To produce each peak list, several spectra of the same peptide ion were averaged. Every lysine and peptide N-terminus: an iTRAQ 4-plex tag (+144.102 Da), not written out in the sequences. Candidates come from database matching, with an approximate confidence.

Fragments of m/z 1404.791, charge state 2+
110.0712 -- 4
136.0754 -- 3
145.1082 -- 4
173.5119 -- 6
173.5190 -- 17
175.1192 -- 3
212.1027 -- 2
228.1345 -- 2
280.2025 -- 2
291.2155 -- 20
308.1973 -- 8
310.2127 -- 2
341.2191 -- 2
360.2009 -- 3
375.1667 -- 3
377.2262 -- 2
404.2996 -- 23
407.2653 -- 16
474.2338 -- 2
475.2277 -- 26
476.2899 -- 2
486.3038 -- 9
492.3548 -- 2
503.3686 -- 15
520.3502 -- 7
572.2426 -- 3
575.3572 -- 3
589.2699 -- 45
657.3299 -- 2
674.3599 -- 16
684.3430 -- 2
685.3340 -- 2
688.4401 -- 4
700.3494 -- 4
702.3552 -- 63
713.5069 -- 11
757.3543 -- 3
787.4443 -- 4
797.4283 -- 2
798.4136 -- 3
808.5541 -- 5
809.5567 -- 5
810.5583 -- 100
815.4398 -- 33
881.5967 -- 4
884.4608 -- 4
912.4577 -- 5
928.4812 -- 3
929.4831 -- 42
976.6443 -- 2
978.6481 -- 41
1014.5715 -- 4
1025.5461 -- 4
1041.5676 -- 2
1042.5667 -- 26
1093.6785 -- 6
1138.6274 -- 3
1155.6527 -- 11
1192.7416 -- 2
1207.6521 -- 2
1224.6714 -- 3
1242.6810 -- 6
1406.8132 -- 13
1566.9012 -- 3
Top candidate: TNDNLINILSPNYVDPAPPIVLK
Probability correct: 99%
Formula: C123[13C]6H210N30[15N]2O37; Residues the ladder does not order: T1-N2, P11-Y13, P19-I20
Peak assignments: 136.0754 [imm. Y], 145.1082 [intact tag], 212.1027 [int. PN], 228.1345 [int. NL], 291.2155 [y1+], 308.1973 [int. PPI], 310.2127 [int. PIV], 341.2191 [int. NLI], 360.2009 [b2+], 375.1667 [int. PNY], 404.2996 [y2+], 407.2653 [int. PPIV], 474.2338 [int. PNYV], 475.2277 [b3+], 476.2899 [int. PAPPI], 503.3686 [y3+], 520.3502 [int. PPIVL], 572.2426 [b4-NH3+], 575.3572 [int. PAPPIV], 589.2699 [b4+], 674.3599 [a5+], 684.3430 [b5-H2O+], 685.3340 [b5-NH3+], 702.3552 [b5+], 713.5069 [y5+], 787.4443 [a6+], 797.4283 [b6-H2O+], 798.4136 [b6-NH3+], 810.5583 [y6+], 815.4398 [b6+], 881.5967 [y7+], 912.4577 [b7-NH3+], 929.4831 [b7+], 978.6481 [y8+], 1014.5715 [a8+], 1025.5461 [b8-NH3+], 1042.5667 [b8+], 1093.6785 [y9+], 1138.6274 [b9-NH3+], 1155.6527 [b9+], 1192.7416 [y10+], 1224.6714 [b10-H2O+], 1242.6810 [b10+], 1566.9012 [y13+]

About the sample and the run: Origin (species): Plasmodium falciparum. Frag. method: HCD.